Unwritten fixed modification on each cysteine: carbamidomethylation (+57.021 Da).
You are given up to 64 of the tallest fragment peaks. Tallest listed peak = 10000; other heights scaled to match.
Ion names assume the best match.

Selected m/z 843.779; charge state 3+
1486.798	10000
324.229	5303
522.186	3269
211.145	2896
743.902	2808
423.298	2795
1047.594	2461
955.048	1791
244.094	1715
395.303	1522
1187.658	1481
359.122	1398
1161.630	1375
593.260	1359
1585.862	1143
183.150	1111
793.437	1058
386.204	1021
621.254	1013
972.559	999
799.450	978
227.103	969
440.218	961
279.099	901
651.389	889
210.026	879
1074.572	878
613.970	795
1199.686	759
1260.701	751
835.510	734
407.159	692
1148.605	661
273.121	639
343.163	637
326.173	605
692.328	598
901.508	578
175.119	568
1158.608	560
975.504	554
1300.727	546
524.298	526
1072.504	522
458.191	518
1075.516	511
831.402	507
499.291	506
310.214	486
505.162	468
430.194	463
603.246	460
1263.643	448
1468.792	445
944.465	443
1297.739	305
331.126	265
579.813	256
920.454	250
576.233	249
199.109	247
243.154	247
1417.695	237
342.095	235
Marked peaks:
183.150,PL-CO internal
199.109,PE-CO internal
211.145,PL internal
227.103,PE internal
244.094,DQ internal
279.099,b2
310.214,VPL internal
324.229,PLI internal
326.173,VPE internal
343.163,QDV internal
359.122,DQD internal
407.159,b3
423.298,VPLI internal
440.218,QDVP internal
458.191,DQDV internal
505.162,b4-NH3
522.186,b4
524.298,y10 2+
593.260,a5
603.246,b5-H2O
621.254,b5
651.389,y6
743.902,y14 2+
793.437,y15 2+
835.510,y8
955.048,y18 2+
1047.594,y10
1161.630,y11
1260.701,y12
1468.792,y14-H2O
1486.798,y14
1585.862,y15
Top candidate: YDQDVPLIVPEVNPDAIAGFTKK
Match probability: 0.99
Other candidates: none in contention
Modifications: none
Theoretical neutral mass: 2528.3163 Da
Bond coverage: 11 of 22
Observed mass: 2528.315 Da
Residues whose order the peaks leave open: Y1-D2, P6-I8, P10-E11, P14-D15, A16-I17, A18-K23

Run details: The digesting enzyme was trypsin. The data come from Q Exactive.